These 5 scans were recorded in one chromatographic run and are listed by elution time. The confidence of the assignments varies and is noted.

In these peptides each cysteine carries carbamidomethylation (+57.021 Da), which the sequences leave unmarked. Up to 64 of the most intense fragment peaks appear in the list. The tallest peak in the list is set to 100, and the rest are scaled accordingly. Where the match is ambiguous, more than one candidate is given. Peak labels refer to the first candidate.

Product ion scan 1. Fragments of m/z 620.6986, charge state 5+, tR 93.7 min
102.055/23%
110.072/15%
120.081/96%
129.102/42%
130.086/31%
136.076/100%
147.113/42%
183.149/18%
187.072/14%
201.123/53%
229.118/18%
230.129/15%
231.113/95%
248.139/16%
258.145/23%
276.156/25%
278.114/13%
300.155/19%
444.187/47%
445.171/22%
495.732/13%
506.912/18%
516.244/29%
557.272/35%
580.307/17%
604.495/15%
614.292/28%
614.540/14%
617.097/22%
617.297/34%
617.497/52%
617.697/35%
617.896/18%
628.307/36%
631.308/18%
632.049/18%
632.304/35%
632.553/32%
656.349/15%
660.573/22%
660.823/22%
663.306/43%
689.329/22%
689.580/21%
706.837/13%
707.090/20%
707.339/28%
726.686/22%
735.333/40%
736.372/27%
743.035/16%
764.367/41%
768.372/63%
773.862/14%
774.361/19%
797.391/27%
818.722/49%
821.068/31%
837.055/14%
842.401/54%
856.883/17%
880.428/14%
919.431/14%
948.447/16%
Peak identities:
147.11,y1 +K
276.16,y2 +E
663.31,y10 2+
768.37,y12 2+ +PI
764.37,y18 3+
818.72,y19 3+ +Y
842.40,y20 3+ +A
129.10,y1-H2O
130.09,y1-NH3
258.15,y2-H2O
631.31,y10-CH4SO 2+
736.37,y12-CH4SO 2+
444.19,b4-H2O
445.17,b4-NH3
557.27,b5-H2O
628.31,b6-H2O
773.86,b13-H2O 2+
774.36,b13-NH3 2+
248.14,a2
617.10,prec-H2O 5+
617.30,prec-NH3 5+
187.07,internal AD
201.12,internal DI-CO
229.12,internal DI
278.11,internal YN
300.16,internal ADI
102.06,immonium E
110.07,immonium H
120.08,immonium F
136.08,immonium Y
617.50,prec-NH3 5+ isotope
617.70,prec-NH3 5+ 2nd isotope
617.90,prec-NH3 5+ 3rd isotope
Sequence: QFADIAYNYRHGQPIPRVEYM[Oxidation]EEEK, fairly confident, 90%
Chemical formula: C138H203N37O43S | Bond coverage: 7 of 24 | Protein's organism: Homo sapiens

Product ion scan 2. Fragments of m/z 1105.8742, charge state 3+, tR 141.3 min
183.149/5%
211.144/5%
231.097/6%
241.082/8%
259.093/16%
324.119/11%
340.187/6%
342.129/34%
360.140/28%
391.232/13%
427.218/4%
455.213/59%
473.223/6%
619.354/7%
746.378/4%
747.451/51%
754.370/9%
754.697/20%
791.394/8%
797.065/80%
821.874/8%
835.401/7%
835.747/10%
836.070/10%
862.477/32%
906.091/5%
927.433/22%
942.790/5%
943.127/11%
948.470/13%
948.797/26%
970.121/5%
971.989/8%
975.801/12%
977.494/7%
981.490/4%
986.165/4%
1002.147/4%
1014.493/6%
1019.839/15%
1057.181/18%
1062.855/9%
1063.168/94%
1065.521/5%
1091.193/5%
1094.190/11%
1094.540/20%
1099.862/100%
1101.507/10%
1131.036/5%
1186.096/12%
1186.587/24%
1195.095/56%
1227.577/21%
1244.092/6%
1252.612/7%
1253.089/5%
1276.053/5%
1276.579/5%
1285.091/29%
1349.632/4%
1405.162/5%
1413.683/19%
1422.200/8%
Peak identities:
391.23,y3 +PFK
747.45,y6 +SIR
862.48,y7 +D
977.49,y8 +D
746.38,y13 2+
1195.10,y21 2+
1252.61,y22 2+ +D
1422.20,y25 2+ +PLE
986.17,y26 3+ +L
1019.84,y27 3+ +T
1062.86,y28 3+ +E
259.09,b2 +EE
360.14,b3 +T
473.22,b4 +L
927.43,b8
1227.58,b22 2+
1285.09,b23 2+ +D
971.99,y18-NH3 2+
1186.10,y21-H2O 2+
1186.59,y21-NH3 2+
1244.09,y22-NH3 2+
1413.68,y25-NH3 2+
241.08,b2-H2O
342.13,b3-H2O
455.21,b4-H2O
1276.58,b23-NH3 2+
231.10,a2
1099.86,prec-H2O 3+
183.15,internal LP-CO
211.14,internal LP
340.19,internal PLE
Sequence: EETLPLEDGWWGPGTRSAAREDDSIRPFK, fairly confident, 90%
Chemical formula: C146H219N41O48 | Bond coverage: 11 of 28 | Protein's organism: Homo sapiens

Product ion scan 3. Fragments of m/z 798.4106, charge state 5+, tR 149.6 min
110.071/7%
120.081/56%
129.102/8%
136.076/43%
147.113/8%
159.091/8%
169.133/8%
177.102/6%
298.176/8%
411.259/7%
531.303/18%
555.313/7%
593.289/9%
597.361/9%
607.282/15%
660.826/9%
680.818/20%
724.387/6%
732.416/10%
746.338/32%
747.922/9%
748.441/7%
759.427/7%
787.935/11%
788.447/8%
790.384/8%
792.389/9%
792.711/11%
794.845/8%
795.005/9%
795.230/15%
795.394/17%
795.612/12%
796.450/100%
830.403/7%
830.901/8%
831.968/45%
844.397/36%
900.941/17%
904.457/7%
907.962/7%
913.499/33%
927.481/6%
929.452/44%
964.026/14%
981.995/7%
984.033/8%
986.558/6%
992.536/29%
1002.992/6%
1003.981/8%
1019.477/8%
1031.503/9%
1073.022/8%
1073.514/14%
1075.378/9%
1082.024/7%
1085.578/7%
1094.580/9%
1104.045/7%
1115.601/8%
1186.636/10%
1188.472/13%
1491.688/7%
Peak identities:
147.11,y1 +K
747.92,y13 2+
796.45,y14 2+ +P
531.30,y14 3+
831.97,y15 2+ +A
913.50,y16 2+ +Y
964.03,y17 2+ +T
992.54,y18 2+ +G
1094.58,y20 2+ +GF
904.46,b7
1019.48,b8 +D
607.28,b10 2+ +GH
680.82,b11 2+ +F
746.34,b12 2+ +M
844.40,b14 2+ +PV
900.94,b15 2+ +L
929.45,b16 2+ +G
1002.99,b17 2+ +F
1031.50,b18 2+ +G
1082.02,b19 2+ +T
129.10,y1-H2O
787.94,y14-NH3 2+
1085.58,y20-H2O 2+
1073.02,b19-H2O 2+
1073.51,b19-NH3 2+
795.01,prec-NH3 5+
110.07,immonium H
120.08,immonium F
136.08,immonium Y
Sequence: YQRVELN[Deamidated]DGHFMPVLGFGTYAPPEVPRNRAVEVTK, leaning, 65%; else YQ[Deamidated]RVELNDGHFMPVLGFGTYAPPEVPRNRAVEVTK, doubtful, 25%
Protein's organism: Homo sapiens

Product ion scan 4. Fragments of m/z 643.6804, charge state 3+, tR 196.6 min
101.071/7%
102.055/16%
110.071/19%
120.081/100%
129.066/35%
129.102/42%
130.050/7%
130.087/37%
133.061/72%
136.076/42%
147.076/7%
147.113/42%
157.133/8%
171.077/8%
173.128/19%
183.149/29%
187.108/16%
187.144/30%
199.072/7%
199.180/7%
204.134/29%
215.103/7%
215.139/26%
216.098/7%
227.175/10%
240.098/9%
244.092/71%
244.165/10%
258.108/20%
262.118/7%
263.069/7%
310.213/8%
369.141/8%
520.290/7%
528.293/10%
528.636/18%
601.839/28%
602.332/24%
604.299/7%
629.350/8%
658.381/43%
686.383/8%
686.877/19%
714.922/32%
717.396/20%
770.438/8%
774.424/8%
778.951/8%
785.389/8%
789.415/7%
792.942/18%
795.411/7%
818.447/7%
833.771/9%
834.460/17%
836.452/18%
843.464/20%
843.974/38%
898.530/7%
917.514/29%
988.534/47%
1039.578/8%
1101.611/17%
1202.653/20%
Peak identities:
147.11,y1 +K
204.13,y2 +G
604.30,y5 +RED
717.40,y6 +L
917.51,y8 +SI
988.53,y9 +A
1101.61,y10 +L
1202.65,y11 +T
601.84,y11 2+
658.38,y12 2+ +L
714.92,y13 2+ +L
778.95,y14 2+ +Q
843.46,y15 2+ +E
244.09,b2 +NQ[Deamidated]
129.10,y1-H2O
130.09,y1-NH3
187.11,y2-NH3
770.44,y14-NH3 2+
834.46,y15-H2O 2+
216.10,a2
101.07,immonium Q
102.06,immonium E
Sequence: NQ[Deamidated]EQLLTLASILREDGK, tentative, 50%; else N[Deamidated]QEQLLTLASILREDGK, tentative, 45%
Protein's organism: Homo sapiens

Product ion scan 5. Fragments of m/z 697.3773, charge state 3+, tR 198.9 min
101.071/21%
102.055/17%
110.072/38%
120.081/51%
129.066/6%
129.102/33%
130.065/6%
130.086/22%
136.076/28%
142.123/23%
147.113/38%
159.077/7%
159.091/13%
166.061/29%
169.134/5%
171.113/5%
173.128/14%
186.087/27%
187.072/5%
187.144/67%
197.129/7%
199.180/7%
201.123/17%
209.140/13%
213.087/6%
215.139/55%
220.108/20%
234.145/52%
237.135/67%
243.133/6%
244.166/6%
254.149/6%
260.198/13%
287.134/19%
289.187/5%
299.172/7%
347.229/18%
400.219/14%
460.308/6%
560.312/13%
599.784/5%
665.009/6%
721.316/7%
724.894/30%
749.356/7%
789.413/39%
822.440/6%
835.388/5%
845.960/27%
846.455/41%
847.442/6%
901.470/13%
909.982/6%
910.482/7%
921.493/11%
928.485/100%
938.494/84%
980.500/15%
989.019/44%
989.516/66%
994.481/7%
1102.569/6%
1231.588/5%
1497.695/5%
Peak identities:
147.11,y1 +K
234.15,y2 +S
347.23,y3 +L
460.31,y4 +L
560.31,y9 2+
724.89,y12 2+ +SLE
789.41,y13 2+ +E
845.96,y14 2+ +L
909.98,y15 2+ +Q
938.49,y16 2+ +G
989.02,y17 2+ +T
215.14,b2 +IT
400.22,b4 +GQ
129.10,y1-H2O
130.09,y1-NH3
901.47,y15-NH3 2+
980.50,y17-NH3 2+
197.13,b2-H2O
254.15,b3-H2O
187.14,a2
244.17,a3
159.08,internal TG
173.13,internal SL-CO
186.09,internal GQ
201.12,internal SL
243.13,internal LE
287.13,internal TGQ
299.17,internal GQL
101.07,immonium Q
102.06,immonium E
159.09,immonium W
846.46,y14 2+ isotope
910.48,y15 2+ isotope
989.52,y17 2+ isotope
Sequence: ITGQLESLESRWTELLSK, confident, 99%
Chemical formula: C92H152N24O31 | Bond coverage: 11 of 17 | Protein's organism: Homo sapiens

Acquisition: The analysed material came from Homo sapiens. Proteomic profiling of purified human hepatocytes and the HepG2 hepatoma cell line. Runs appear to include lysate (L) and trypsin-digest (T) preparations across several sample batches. Sample conditions: method: Q Exactive, LC-MS/MS. Digestion was done with trypsin. Peptides were fragmented with HCD.